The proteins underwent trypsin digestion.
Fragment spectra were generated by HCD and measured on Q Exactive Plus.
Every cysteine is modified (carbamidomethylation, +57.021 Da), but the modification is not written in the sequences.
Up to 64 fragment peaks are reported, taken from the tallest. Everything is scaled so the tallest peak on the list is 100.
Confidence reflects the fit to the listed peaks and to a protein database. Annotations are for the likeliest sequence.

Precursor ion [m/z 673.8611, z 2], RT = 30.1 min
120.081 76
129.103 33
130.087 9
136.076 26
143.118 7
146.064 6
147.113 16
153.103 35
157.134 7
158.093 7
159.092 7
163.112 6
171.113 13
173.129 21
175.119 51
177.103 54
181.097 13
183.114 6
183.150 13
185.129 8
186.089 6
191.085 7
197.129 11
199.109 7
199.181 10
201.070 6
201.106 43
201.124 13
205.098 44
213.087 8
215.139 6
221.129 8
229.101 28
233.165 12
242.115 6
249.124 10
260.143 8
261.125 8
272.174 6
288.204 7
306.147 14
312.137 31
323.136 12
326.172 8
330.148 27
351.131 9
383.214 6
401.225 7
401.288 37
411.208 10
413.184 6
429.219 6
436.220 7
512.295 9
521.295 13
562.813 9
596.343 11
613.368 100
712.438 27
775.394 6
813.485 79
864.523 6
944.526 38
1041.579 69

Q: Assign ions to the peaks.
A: 175.119 is y1 +R, 288.204 is y2 +L, 401.288 is y3 +L, 613.368 is y5 +PD, 712.438 is y6 +V, 813.485 is y7 +T, 944.526 is y8 +M, 1041.579 is y9 +P, 521.295 is y9(2+), 205.098 is b2 +GF, 306.147 is b3 +T, 158.093 is y1-NH3, 596.343 is y5-NH3, 562.813 is y10-H2O(2+), 177.103 is a2, 171.113 is internal-TP-CO, 173.129 is internal-TV-CO, 181.097 is internal-TP-H2O, 183.114 is internal-TV-H2O, 197.129 is internal-VP, 199.109 is internal-TP, 201.106 is internal-PM-CO, 201.124 is internal-TV, 213.087 is internal-PD, 221.129 is internal-FT-CO, 229.101 is internal-PM, 249.124 is internal-FT, 312.137 is internal-TPM-H2O, 326.172 is internal-PDL, 330.148 is internal-TPM, 429.219 is internal-PMTV, 120.081 is F immonium

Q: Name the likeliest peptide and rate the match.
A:
* GFTPMTVPDLLR [0.99]

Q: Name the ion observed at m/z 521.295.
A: You are looking at y9(2+) at m/z 521.295, which corresponds to the last 9 residues (PMTVPDLLR), charge 2+.